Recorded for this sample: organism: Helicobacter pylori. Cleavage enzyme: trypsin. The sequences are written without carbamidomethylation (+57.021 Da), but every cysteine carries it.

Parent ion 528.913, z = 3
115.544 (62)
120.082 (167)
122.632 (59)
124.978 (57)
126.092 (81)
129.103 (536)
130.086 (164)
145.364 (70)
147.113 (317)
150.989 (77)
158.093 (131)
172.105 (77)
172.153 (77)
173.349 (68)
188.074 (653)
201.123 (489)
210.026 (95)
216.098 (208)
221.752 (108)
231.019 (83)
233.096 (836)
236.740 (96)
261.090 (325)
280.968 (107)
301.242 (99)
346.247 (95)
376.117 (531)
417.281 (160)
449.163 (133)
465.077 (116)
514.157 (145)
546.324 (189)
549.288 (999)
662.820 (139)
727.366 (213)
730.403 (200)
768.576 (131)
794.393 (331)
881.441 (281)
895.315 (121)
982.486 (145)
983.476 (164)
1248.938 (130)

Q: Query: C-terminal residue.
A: Lysine, K.

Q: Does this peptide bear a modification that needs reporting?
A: The answer is yes: oxidation on M9.

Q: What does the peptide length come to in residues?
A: It has 14 residues.

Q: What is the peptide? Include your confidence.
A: MEDLNTSTM[Oxidation]EAAKK
Conf.: 0.99

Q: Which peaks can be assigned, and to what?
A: {"129.103": "y1-H2O", "130.086": "y1-NH3", "147.113": "y1", "233.096": "a2", "261.090": "b2", "346.247": "y3", "376.117": "b3", "417.281": "y4", "546.324": "y5", "662.820": "y12++", "881.441": "y8", "982.486": "y9"}

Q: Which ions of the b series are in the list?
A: b2 and b3.